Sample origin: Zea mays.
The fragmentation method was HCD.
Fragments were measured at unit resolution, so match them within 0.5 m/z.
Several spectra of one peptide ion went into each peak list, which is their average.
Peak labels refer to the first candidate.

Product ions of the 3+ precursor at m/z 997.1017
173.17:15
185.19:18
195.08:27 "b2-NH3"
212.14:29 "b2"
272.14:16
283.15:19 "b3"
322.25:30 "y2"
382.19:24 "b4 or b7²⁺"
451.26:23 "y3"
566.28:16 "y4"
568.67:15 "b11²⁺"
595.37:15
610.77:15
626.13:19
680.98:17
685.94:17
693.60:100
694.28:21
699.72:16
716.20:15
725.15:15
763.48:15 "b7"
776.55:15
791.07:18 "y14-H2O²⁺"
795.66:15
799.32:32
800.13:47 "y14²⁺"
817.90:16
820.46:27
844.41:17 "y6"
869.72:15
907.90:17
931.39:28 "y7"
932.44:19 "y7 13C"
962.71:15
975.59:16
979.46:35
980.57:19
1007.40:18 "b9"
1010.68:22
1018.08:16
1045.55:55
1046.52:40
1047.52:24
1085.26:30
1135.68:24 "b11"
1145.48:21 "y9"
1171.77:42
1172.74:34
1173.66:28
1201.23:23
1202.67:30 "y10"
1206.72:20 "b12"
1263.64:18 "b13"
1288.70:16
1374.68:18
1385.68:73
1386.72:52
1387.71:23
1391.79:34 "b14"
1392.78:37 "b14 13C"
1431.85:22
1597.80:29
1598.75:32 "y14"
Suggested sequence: NPAVMIHEN[+0.9840]GAAGQPDPSGVN[+0.9840]SYDDEFR
Estimated probability: 0.75
Not ruled out: NPAVMIHEN[+0.9840]GAAGQ[+0.9840]PDPSGVNSYDDEFR (prob. 0.25)
The fragments leave the site open.